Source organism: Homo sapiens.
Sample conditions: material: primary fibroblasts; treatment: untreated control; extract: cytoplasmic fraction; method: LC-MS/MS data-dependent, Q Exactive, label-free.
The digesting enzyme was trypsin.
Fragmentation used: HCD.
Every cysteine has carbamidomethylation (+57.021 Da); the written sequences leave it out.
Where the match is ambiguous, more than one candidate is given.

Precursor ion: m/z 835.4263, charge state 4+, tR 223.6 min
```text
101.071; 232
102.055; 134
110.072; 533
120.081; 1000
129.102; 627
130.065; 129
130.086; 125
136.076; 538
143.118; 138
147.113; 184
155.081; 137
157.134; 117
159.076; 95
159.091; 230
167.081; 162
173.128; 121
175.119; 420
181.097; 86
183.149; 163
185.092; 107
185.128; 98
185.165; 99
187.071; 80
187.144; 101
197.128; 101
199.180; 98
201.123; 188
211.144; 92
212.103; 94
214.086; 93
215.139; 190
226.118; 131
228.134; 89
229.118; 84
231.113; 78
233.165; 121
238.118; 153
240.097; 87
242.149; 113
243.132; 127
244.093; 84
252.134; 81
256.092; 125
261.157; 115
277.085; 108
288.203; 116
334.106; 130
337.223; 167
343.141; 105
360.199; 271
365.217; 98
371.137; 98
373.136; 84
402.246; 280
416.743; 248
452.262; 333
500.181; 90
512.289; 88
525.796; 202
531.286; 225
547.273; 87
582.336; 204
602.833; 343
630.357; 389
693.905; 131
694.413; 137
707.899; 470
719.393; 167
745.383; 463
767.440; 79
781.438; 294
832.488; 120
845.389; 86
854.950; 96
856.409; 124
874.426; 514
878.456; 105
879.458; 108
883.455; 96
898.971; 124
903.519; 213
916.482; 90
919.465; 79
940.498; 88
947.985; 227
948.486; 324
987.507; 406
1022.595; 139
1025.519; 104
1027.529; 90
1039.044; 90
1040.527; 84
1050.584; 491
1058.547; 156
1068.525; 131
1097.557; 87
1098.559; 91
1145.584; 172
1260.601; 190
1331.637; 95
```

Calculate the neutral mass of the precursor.
Evaluating 4 × (m/z − 1.00728) gives 3337.676 Da.

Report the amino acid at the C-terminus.
That is arginine (R).

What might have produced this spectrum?
1) TRNPIHLAFPGPLFM(ox)EGLADSALEDVENLR (almost certain)

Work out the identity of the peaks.
175.12  y1 +R
288.20  y2 +L
402.25  y3 +N
531.29  y4 +E
630.36  y5 +V
745.38  y6 +D
874.43  y7 +E
987.51  y8 +L
1058.55  y9 +A
1145.58  y10 +S
1260.60  y11 +D
1331.64  y12 +A
582.34  b5
719.39  b6 +H
360.20  b6++
832.49  b7 +L
416.74  b7++
903.52  b8 +A
452.26  b8++
1050.58  b9 +F
525.80  b9++
602.83  b11++ +PG
707.90  b13++ +PL
781.44  b14++ +F
854.95  b15++ +M(ox)
919.47  b16++ +E
947.99  b17++ +G
1097.56  b20++ +LAD
856.41  y7-H2O
1040.53  y9-H2O
1022.60  a9
155.08  internal PG
157.13  internal LA-CO
159.08  internal SA
183.15  internal PI-CO
185.13  internal LA
187.07  internal EG
201.12  internal VE-CO
211.14  internal PI
212.10  internal NP
215.14  internal LE-CO
228.13  internal NL
229.12  internal VE
233.17  internal LF-CO
242.15  internal GLA
243.13  internal LE
244.09  internal EN
252.13  internal PGP
261.16  internal LF
277.09  internal M(ox)E
334.11  internal M(ox)EG
365.22  internal PGPL
512.29  internal PGPLF
102.06  immonium E
110.07  immonium H
120.08  immonium F
948.49  b17++ isotope